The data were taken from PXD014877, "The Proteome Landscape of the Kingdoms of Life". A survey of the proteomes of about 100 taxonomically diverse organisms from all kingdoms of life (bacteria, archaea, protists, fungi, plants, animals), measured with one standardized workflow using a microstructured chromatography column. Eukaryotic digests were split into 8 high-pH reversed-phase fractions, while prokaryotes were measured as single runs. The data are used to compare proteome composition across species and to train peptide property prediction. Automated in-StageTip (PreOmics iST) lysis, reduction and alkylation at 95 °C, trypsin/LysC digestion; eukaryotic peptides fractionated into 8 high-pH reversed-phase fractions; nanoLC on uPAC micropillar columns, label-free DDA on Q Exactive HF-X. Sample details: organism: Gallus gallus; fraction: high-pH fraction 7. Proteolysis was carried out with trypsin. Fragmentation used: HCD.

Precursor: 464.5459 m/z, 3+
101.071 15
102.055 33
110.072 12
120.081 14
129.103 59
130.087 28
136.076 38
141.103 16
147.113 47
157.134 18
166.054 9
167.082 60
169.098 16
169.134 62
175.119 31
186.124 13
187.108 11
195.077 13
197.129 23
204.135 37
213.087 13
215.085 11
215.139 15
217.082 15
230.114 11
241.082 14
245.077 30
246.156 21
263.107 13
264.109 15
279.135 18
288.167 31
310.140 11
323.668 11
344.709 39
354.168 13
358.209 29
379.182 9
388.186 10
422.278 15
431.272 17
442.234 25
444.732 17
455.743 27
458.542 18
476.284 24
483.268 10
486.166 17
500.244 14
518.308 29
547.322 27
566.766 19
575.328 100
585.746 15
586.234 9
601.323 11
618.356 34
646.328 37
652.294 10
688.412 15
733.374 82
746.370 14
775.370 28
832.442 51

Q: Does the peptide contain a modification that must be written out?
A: No, there is none to report.

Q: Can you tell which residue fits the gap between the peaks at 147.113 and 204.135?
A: Gap: 57.022 | Match: glycine (G) | Residue mass: 57.021

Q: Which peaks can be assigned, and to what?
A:
* 147.11 = y1
* 204.14 = y2
* 646.33 = y6
* 323.67 = y6++
* 775.37 = y7
* 388.19 = y7++
* 444.73 = y8++
* 566.77 = y10++
* 129.10 = y1-H2O
* 130.09 = y1-NH3
* 186.12 = y2-H2O
* 187.11 = y2-NH3
* 379.18 = y7-H2O++
* 500.24 = y9-H2O++
* 486.17 = b4-H2O
* 585.75 = b10-H2O++
* 586.23 = b10-NH3++
* 101.07 = a1
* 458.54 = prec-H2O+++
* 102.06 = imm E

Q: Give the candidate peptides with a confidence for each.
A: QMDELEGNRDGK (confidence 99%)

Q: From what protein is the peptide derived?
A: Telomere-associated protein RIF1 (RIF1, E1C2U2, Gallus gallus), residues 1940 to 1951.

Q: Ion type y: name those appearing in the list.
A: y1, y2, y6, y7, y8 and y10.

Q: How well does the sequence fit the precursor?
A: Computed m/z 464.5455, giving +0.8 ppm error.

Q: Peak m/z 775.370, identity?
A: m/z 775.370 = y7; the last 7 residues (EGNRDGK), charge 1+.